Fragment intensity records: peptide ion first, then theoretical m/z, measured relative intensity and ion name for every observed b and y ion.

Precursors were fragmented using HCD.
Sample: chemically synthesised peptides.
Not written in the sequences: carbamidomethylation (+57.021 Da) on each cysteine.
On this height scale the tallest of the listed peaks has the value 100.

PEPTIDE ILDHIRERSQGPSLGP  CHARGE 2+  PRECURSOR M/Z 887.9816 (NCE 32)
116.0706(2) = y1 / 173.0921(3) = y2 / 470.2609(2) = y5 / 479.2613(3) = b4 / 527.2824(2) = y6 /
592.3453(2) = b5 / 624.8440(2) = b10^2 / 653.3547(3) = b11^2 / 717.3840(100) = y13^2 / 745.3972(4) = b13^2 /
774.8975(4) = y14^2 / 801.9391(2) = b14^2 / 830.4499(7) = b15^2 / 831.4395(3) = y15^2 / 877.4890(2) = b7 /
898.4741(4) = y9 / 1027.5167(3) = y10

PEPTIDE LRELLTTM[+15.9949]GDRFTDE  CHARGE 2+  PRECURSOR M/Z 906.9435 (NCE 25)
148.0604(1) = y1 / 270.1924(3) = b2 / 364.1351(1) = y3 / 399.2350(3) = b3 / 512.3191(1) = b4 /
625.4032(3) = b5 / 651.8453(6) = b11^2 / 667.3046(21) = y5 / 726.4509(1) = b6 / 775.9034(2) = b13^2 /
833.4169(100) = b14^2 / 839.3530(3) = y7 / 850.4014(2) = y14^2 / 1087.4360(2) = y9 / 1146.5823(13) = b10 /
1188.4838(3) = y10 / 1414.6519(2) = y12 / 1543.6945(2) = y13

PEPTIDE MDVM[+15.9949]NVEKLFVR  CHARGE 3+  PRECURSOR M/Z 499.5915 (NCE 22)
175.1190(1) = y1 / 247.0747(15) = b2 / 267.6736(1) = y4^2 / 274.1874(2) = y2 / 331.7210(3) = y5^2 /
346.1431(2) = b3 / 396.2423(2) = y6^2 / 421.2558(6) = y3 / 445.7766(2) = y7^2 / 482.2173(1) = b8^2 /
493.1785(1) = b4 / 502.7980(10) = y8^2 / 534.3398(6) = y4 / 538.7594(1) = b9^2 / 576.3157(14) = y9^2 /
607.2214(1) = b5 / 612.2936(1) = b10^2 / 625.8499(49) = y10^2 / 662.4348(3) = y5 / 683.3634(100) = y11^2 /
706.2899(2) = b6 / 791.4774(2) = y6 / 835.3325(1) = b7 / 963.4274(1) = b8 / 1004.5887(1) = y8

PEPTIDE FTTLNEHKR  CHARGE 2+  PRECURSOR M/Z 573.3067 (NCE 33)
175.1190(100) = y1 / 249.1234(29) = b2 / 303.2139(28) = y2 / 449.2487(88) = y7^2 / 499.7725(48) = y8^2 /
569.3154(21) = y4 / 577.2980(23) = b5 / 683.3583(97) = y5 / 796.4424(52) = y6 / 897.4901(98) = y7

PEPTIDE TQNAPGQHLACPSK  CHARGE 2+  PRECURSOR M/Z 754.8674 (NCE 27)
230.1135(38) = b2 / 331.1976(27) = y3 / 344.1565(24) = b3 / 415.1936(38) = b4 / 491.2282(10) = y4 /
547.7742(20) = y10^2 / 562.2654(11) = y5 / 583.2928(6) = y11^2 / 640.3142(26) = y12^2 / 675.3494(7) = y6 /
812.4083(11) = y7 / 940.4669(3) = y8 / 947.4694(7) = b9 / 997.4884(4) = y9 / 1018.5065(9) = b10 /
1094.5411(100) = y10 / 1165.5782(14) = y11 / 1178.5371(21) = b11 / 1279.6212(28) = y12

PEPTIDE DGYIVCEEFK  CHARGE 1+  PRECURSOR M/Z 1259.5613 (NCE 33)
147.1128(9) = y1 / 294.1812(22) = y2 / 336.1190(100) = b3 / 423.2238(15) = y3 / 449.2031(55) = b4 /
548.2715(22) = b5 / 552.2664(22) = y4 / 708.3021(6) = b6 / 712.2971(63) = y5 / 811.3655(38) = y6 /
837.3447(5) = b7 / 924.4495(7) = y7 / 966.3873(7) = b8 / 1144.5343(11) = y9

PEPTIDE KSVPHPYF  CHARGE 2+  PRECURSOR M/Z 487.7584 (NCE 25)
166.0863(5) = y1 / 216.1343(3) = b2 / 275.1608(4) = b5^2 / 315.2027(10) = b3 / 323.6872(8) = b6^2 /
329.1496(19) = y2 / 380.1949(1) = y6^2 / 405.2189(45) = b7^2 / 412.2554(2) = b4 / 426.2024(100) = y3 /
549.3143(71) = b5 / 563.2612(6) = y4 / 646.3671(4) = b6 / 660.3140(46) = y5 / 759.3824(12) = y6 /
809.4304(3) = b7 / 846.4145(50) = y7

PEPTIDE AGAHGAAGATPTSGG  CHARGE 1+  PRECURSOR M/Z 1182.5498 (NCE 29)
337.1619(21) = b4 / 418.1932(30) = y5 / 465.2205(33) = b6 / 536.2576(37) = b7 / 593.2791(25) = b8 /
664.3162(63) = b9 / 765.3638(100) = b10

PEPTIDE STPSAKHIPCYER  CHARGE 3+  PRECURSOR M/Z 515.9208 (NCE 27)
175.1190(10) = y1 / 189.0870(22) = b2 / 362.6578(30) = y5^2 / 411.7271(2) = b8^2 / 419.1998(3) = y6^2 /
487.7293(5) = y7^2 / 587.2953(5) = y9^2 / 627.2555(3) = y4 / 630.8113(17) = y10^2 / 679.3377(100) = y11^2 /
709.3628(3) = b7 / 724.3083(45) = y5 / 822.4468(4) = b8 / 837.3923(7) = y6 / 974.4512(8) = y7